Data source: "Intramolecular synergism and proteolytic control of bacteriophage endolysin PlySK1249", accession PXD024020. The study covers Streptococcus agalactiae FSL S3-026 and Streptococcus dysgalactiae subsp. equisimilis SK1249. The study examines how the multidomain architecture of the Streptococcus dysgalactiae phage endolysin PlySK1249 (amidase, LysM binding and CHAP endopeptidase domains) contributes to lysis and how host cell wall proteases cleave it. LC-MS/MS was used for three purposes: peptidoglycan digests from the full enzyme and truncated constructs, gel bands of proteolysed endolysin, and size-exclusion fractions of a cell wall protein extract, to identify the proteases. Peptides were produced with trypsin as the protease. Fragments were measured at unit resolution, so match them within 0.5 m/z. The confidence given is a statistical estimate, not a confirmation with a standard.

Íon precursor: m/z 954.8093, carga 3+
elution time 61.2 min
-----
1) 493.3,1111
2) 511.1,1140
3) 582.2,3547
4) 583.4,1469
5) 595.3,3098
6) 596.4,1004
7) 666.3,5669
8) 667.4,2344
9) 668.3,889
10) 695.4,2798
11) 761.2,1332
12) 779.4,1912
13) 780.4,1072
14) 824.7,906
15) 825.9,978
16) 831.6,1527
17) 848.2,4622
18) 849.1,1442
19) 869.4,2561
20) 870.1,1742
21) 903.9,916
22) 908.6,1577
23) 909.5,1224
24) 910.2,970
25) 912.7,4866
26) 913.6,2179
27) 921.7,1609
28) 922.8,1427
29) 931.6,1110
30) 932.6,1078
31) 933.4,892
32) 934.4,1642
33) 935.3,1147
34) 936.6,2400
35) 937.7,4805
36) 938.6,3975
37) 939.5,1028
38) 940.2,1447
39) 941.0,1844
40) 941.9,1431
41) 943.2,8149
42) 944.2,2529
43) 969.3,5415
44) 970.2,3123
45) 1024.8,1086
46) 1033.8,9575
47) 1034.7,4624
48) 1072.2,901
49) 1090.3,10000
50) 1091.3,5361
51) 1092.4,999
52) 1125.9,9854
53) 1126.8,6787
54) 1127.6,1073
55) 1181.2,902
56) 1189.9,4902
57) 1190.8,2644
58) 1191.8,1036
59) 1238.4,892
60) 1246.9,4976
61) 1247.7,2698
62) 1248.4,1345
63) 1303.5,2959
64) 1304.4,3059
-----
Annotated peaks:
761.2: y13(2+)
848.2: y15(2+)
912.7: y16(2+)
969.3: y17(2+)
1033.8: y18(2+)
1090.3: y19(2+)
1125.9: y20(2+)
1189.9: y21(2+)
1246.9: y22(2+)
831.6: y22(3+)
1303.5: y23(2+)
869.4: y23(3+)
595.3: b5-H2O
666.3: b6-H2O
779.4: b14(2+) or b7-H2O
596.4: b5-H2O+i
667.4: b6-H2O+i
Candidate: EQLNQALELESSNTMSDENKIDLIK (90%)
Monoisotopic mass: 2861.3964 Da
Precursor error: +3.4 ppm
Bond coverage: 10 of 24
Organism: Streptococcus agalactiae
Residues the ladder does not order: E1-Q2, N13-K25